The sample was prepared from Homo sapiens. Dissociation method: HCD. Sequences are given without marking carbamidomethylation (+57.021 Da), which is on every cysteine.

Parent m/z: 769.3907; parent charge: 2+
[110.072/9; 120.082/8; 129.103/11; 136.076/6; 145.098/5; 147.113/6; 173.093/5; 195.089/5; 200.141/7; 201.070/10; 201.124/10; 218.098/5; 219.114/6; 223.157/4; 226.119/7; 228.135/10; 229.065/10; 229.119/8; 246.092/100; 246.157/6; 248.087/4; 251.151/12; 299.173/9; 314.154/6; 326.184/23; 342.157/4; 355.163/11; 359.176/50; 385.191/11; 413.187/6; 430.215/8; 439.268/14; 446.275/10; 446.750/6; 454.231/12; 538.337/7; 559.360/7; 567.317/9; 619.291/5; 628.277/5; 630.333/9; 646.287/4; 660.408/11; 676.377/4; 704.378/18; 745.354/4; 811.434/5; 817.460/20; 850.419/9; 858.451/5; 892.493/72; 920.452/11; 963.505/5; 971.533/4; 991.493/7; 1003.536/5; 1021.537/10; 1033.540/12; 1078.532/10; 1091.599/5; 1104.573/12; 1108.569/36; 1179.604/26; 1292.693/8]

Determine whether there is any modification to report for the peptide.
No, none.

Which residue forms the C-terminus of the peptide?
Glycine [G].

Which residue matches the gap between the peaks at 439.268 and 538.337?
Here the gap is 99.069, a match for valine (V) with its residue mass of 99.068.

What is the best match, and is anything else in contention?
MNLASEPQEVLHIG
Match confidence: very strong, 99%

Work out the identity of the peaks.
326.184: y3
439.268: y4
538.337: y5
892.493: y8
446.750: y8 2+
1021.537: y9
1108.569: y10
1179.604: y11
1292.693: y12
246.092: b2
359.176: b3
430.215: b4
646.287: b6
229.065: b2-NH3
413.187: b4-NH3
628.277: b6-H2O
218.098: a2
200.141: int. NL-CO
201.124: int. EV-CO
223.157: int. LH-CO
226.119: int. PQ
228.135: int. NL
229.119: int. EV
251.151: int. LH
299.173: int. NLA
355.163: int. EPQ
454.231: int. PQEV
567.317: int. PQEVL
704.378: int. PQEVLH
110.072: immonium H